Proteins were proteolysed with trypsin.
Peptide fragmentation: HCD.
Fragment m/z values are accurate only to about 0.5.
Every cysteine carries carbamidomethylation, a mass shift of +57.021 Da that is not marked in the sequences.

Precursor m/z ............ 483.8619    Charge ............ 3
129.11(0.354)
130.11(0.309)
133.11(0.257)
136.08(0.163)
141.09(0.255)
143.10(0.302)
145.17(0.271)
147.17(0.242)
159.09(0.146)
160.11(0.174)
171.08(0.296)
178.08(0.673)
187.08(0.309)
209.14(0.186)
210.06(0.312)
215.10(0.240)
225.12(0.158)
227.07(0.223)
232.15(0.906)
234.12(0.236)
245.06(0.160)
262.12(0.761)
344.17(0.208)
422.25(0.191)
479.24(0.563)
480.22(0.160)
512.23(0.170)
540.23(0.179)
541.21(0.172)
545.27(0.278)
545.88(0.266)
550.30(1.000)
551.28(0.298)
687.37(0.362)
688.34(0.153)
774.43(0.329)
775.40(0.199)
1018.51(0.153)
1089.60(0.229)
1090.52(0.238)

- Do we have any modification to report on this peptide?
  No reportable modification.

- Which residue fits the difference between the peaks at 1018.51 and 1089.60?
  The gap amounts to 71.09; the matching residue is alanine (A) at residue mass 71.04.

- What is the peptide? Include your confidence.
  TCVADESHAGCDK
Conf.: secure

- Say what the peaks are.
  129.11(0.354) y1-H2O
130.11(0.309) n/a
133.11(0.257) n/a
136.08(0.163) n/a
141.09(0.255) n/a
143.10(0.302) n/a
145.17(0.271) n/a
147.17(0.242) y1
159.09(0.146) n/a
160.11(0.174) n/a
171.08(0.296) n/a
178.08(0.673) n/a
187.08(0.309) n/a
209.14(0.186) n/a
210.06(0.312) n/a
215.10(0.240) n/a
225.12(0.158) n/a
227.07(0.223) n/a
232.15(0.906) n/a
234.12(0.236) a2
245.06(0.160) n/a
262.12(0.761) b2 or y2
344.17(0.208) y6 2+
422.25(0.191) y3
479.24(0.563) y4
480.22(0.160) y4 isotope
512.23(0.170) n/a
540.23(0.179) n/a
541.21(0.172) n/a
545.27(0.278) y10 2+
545.88(0.266) n/a
550.30(1.000) y5
551.28(0.298) y5 isotope
687.37(0.362) y6
688.34(0.153) y6 isotope
774.43(0.329) y7
775.40(0.199) y7 isotope
1018.51(0.153) y9
1089.60(0.229) y10
1090.52(0.238) n/a